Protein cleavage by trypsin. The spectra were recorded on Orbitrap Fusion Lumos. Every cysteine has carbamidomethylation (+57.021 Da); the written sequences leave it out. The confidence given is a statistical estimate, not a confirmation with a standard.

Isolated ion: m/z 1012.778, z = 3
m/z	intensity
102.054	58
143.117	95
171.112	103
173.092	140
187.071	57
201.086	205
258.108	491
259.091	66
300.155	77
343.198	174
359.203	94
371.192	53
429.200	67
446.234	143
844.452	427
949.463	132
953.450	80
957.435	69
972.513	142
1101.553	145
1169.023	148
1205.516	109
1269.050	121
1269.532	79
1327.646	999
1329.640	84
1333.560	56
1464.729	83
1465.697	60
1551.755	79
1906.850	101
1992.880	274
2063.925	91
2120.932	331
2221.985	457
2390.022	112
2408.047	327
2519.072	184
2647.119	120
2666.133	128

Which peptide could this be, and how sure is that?
AEGLEEADTGASGCHSHPEEQPTSISPSR, firm, 99%

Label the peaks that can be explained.
y12+: 1327.646
b3+: 258.108
y21+: 2221.985
y8+: 844.452
y20+: 2120.932
y23+: 2408.047
y18+: 1992.880
b2+: 201.086
y24-H2O+: 2519.072
a4+: 343.198
y10+: 1101.553
y4+: 446.234
y9+: 972.513
a2+: 173.092
y25+: 2666.133
y24++: 1269.050
y23-H2O+: 2390.022
internal-GL: 171.112
internal-GL-CO: 143.117
y3+: 359.203
y19+: 2063.925
internal-EGL: 300.155
internal-EGLE: 429.200
internal-EE: 259.091
imm. E: 102.054
internal-EG: 187.071
y25++: 1333.560
b4+: 371.192

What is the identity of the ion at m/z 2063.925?
m/z 2063.925, ion y19+, the last 19 residues (ASGCHSHPEEQPTSISPSR), charge 1+.

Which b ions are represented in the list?
b2, b3 and b4.

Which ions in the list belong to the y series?
y3, y4, y8, y9, y10, y12, y18, y19, y20, y21, y23, y24 and y25.